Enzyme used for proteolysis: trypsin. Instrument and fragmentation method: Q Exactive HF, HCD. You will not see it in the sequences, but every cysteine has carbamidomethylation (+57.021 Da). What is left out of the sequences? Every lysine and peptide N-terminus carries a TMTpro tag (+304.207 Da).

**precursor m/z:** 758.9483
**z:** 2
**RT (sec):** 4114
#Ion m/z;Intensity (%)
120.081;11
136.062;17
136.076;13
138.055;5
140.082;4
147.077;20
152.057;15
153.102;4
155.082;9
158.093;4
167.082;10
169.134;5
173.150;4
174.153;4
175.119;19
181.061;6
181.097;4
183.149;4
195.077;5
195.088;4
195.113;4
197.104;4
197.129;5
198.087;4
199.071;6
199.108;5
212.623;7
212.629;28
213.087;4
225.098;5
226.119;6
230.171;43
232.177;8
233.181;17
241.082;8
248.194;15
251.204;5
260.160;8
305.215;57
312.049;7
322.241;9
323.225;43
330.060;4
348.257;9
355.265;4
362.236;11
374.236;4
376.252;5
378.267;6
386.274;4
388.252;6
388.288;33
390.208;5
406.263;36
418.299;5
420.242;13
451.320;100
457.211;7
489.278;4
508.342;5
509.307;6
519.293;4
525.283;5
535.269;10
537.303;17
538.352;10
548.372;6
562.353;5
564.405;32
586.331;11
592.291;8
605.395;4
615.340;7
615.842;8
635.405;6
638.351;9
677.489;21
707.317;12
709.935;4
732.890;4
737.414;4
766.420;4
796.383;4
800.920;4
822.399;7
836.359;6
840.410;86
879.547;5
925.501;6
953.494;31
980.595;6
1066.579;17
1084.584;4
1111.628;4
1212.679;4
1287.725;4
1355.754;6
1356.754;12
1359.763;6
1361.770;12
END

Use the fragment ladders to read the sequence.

The precursor has m/z 758.9483 and charge 2+, which gives a neutral mass of 1515.882 Da.

The y ions, taken from the C-terminus, build up from water plus a proton (19.018):
y1 451.320: +432.302 = K(+304.21)
y2 564.405: +113.085 = L/I
y3 677.489: +113.084 = L/I
y5 879.547: +202.058 = possibly A + M, or D + S
y6 980.595: +101.048 = T
y7 1111.628: +131.033 = M
The gap from the last y ion to the whole peptide (MH+) is 405.26, which corresponds to T with the terminal +304.21

b series read N-terminus first; origin at a proton (1.007):
b1 406.263: +405.256 = T with the terminal +304.21
b2 537.303: +131.040 = M
b3 638.351: +101.048 = T
b5 840.410: +202.059 = possibly A + M, or D + S
b6 953.494: +113.084 = L/I
b7 1066.579: +113.085 = L/I
Going from the last b ion to the whole peptide (MH+ minus water): 432.30 = K(+304.21)

Putting the steps together: TMT[202.059]LLK. This is not a full sequence. L is written for L/I.

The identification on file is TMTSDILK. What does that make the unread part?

202.059 = SD (calculated 202.059)
The peptide's calculated mass is 1515.883 Da.

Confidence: almost certain
Matched peaks: y1 (451.320), b5 (840.410), whole tag (305.215), b1 (406.263), y2 (564.405), b6 (953.494), y3 (677.489), b7 (1066.579), b2 (537.303), b3 (638.351), b5-H2O (822.399), a1 (378.267), y4-NH3++ (388.252), a2 (509.307), a6 (925.501), y6 (980.595), y5 (879.547), b2-H2O (519.293), y7 (1111.628)